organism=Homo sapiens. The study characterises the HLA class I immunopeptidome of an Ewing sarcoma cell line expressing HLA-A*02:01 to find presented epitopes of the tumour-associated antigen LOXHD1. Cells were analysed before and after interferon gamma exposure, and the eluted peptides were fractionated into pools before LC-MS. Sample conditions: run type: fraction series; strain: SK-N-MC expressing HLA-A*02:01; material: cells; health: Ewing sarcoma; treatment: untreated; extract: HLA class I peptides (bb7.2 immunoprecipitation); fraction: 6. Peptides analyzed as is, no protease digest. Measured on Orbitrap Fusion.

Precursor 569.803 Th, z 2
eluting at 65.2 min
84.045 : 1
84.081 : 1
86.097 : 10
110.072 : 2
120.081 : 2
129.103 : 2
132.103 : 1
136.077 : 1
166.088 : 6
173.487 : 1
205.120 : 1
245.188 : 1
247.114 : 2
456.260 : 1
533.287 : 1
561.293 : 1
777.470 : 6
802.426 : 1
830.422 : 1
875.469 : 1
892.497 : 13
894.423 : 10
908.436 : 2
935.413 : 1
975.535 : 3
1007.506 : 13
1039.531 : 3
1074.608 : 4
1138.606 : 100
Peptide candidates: {"VM(+15.99)DFRTQLI": "almost certain, 99%"}
PTMs: oxidation on M2
Molecular formula: C50H83N13O15S
Bond coverage: 5 of 8
From protein: Glutathione S-transferase Mu 3 (GSTM3, P21266)
Location: 108-116
Neutral mass: 1137.591 Da
Order not shown by the fragments: F4-Q7
Peak annotations: 84.045 (Imm-Q-NH3) | 86.097 (Imm-L/I) | 120.081 (Imm-F) | 132.103 (y1) | 245.188 (y2) | 247.114 (b2) | 533.287 (internal FRTQ) | 561.293 (parent-NH3++) | 777.470 (y6) | 830.422 (b7-CH4SO) | 875.469 (y7-NH3) | 892.497 (y7) | 894.423 (b7) | 975.535 (y8-CH4SO) | 1007.506 (b8) | 1039.531 (y8) | 1138.606 (parent)